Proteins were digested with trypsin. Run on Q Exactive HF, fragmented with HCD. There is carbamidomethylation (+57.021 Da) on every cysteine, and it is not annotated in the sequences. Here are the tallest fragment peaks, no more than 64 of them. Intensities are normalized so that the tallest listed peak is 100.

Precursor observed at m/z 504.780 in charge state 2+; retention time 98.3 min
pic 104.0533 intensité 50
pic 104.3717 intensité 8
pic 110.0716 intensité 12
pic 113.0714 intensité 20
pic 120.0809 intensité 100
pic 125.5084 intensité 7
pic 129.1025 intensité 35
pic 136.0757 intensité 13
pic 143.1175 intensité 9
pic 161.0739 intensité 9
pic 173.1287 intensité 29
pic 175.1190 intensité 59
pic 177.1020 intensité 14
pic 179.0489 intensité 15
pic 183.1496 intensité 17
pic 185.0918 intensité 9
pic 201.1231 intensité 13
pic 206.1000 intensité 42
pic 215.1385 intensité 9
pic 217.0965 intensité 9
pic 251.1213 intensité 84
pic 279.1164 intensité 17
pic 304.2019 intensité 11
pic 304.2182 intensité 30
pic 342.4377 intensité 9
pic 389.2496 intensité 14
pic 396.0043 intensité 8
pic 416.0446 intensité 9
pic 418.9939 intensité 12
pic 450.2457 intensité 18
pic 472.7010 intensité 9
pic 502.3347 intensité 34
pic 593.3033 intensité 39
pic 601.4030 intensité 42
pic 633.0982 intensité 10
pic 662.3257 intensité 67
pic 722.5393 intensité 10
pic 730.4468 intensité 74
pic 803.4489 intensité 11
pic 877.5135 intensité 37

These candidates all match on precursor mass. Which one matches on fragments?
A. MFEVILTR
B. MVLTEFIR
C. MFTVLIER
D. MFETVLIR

Pick A, MFEVILTR.

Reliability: 99%
Labelled peaks: {"y1": 175.1190, "y3": 389.2496, "y4": 502.3347, "y5": 601.4030, "y6": 730.4468, "y7": 877.5135, "b2": 279.1164, "a2": 251.1213, "internal LT": 215.1385, "imm M": 104.0533, "imm F": 120.0809}